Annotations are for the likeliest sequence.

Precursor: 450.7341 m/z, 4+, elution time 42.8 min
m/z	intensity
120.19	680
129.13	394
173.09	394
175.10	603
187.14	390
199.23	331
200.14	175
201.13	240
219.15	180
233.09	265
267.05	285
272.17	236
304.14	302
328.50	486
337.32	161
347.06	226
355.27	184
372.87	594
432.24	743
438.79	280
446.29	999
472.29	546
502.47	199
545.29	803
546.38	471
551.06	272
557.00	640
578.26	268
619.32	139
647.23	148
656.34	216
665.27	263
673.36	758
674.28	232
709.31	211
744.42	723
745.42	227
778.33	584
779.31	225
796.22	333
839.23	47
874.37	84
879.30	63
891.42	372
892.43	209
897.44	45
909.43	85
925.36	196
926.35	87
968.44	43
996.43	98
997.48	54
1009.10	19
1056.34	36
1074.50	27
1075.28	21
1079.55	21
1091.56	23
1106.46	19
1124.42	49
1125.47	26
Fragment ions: y1 175.10, y2 304.14, y3 432.24, y4 545.29, y5 673.36, y5^2+ 337.32, y6 744.42, y6^2+ 372.87, y7 891.42, y9 1091.56, y13^3+ 557.00, b5 709.31, b5^2+ 355.27, b6 796.22, b7 909.43, b8 1056.34, y5-17 656.34, y9-17 1074.50, b6-18 778.33, b10-18^2+ 619.32, a2 233.09, F immonium 120.19, y5 M+1 674.28, y6 M+1 745.42, y7 M+1 892.43
Likeliest peptide: MERYESLFAQLKER [near certain]
Modifications: none
Chemical formula: C79H126N22O24S
Mass error: +2.0 ppm
Explained intensity: 54%
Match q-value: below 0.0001

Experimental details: Protease: trypsin. These are HCD spectra acquired on Orbitrap Fusion. Expect fragment mass errors of up to 0.5 m/z.